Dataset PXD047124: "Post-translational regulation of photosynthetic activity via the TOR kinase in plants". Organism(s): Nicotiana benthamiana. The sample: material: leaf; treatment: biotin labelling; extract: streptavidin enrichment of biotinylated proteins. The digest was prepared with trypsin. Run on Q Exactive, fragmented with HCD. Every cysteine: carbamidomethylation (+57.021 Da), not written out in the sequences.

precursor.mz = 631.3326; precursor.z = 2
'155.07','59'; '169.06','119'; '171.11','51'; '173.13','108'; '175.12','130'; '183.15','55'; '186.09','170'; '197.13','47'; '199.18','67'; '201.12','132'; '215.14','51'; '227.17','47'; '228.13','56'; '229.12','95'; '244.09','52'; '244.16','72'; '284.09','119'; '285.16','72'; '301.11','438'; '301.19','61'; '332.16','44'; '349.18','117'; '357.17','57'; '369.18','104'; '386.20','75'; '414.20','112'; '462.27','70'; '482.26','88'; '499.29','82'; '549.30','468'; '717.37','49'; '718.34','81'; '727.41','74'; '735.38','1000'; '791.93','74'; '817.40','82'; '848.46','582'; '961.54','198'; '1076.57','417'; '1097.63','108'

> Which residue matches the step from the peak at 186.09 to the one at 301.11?
The spacing of 115.02 matches aspartate (D), whose residue mass is 115.03.

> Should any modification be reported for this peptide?
Modifications to report: none.

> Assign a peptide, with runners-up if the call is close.
GQDLLWSISSR, firm

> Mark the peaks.
y6 735.38; y7 848.46; y5 549.30; b3 301.11; y9 1076.57; y8 961.54; b2 186.09; int(SI) 201.12; y1 175.12; b2-NH3 169.06; b3-NH3 284.09; y3 349.18; b4 414.20; int(SI-CO) 173.13; int(DL) 229.12; a4 386.20; y4 462.27; int(LL-CO) 199.18; int(QDL) 357.17; int(QD) 244.09; y6-H2O 717.37; int(LL) 227.17; y3-NH3 332.16

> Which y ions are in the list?
y1, y3, y4, y5, y6, y7, y8 and y9.